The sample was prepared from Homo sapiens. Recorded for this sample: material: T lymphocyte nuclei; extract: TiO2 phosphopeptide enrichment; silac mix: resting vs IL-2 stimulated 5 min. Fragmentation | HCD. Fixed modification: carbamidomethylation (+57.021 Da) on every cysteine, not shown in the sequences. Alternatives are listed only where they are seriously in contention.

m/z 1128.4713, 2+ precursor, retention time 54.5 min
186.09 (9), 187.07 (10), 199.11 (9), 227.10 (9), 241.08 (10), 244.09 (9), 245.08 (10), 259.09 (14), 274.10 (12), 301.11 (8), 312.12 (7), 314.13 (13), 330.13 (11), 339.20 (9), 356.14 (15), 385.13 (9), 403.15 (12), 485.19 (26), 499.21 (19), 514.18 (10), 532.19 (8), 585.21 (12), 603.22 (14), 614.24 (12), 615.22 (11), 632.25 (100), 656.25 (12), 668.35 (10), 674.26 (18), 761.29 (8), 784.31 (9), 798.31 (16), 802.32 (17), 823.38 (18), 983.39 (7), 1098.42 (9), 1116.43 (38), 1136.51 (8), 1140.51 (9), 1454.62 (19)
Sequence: SGEEEAAQPLGAPEEEPTDGQD
How sure: probable
Mods: none
Formula: C91H138N24O43
Calculated monoisotopic mass: 2254.9350 Da
Bonds covered: 9 of 21
Protein: Chromosome transmission fidelity protein 18 homolog (CHTF18, Q8WVB6)
Species: Homo sapiens
Observed mass: 2254.928 Da
Order not shown by the fragments: S1-E3, P9-A12, P13-E15, P17-D22
Peak identities:
186.09 → int GQ
187.07 → int GE
199.11 → int PT
227.10 → int PE
241.08 → int EE-H2O
244.09 → y(2)-H2O+
245.08 → y(2)-NH3+
259.09 → int EE
274.10 → b(3)+
301.11 → y(3)-H2O+
312.12 → int EEA-H2O
314.13 → int PTD
330.13 → int EEA
339.20 → int QPL
356.14 → int PEE
385.13 → b(4)-H2O+
403.15 → b(4)+
485.19 → int PEEE
499.21 → int PTDGQ
514.18 → b(5)-H2O+
532.19 → b(5)+
585.21 → b(6)-H2O+
603.22 → b(6)+
614.24 → y(6)-H2O+
615.22 → y(6)-NH3+
632.25 → y(6)+
656.25 → b(7)-H2O+
674.26 → b(7)+
761.29 → y(7)+
784.31 → b(8)-H2O+
802.32 → b(8)+
1098.42 → y(10)-H2O+
1116.43 → y(10)+
1140.51 → b(12)+
1454.62 → y(14)+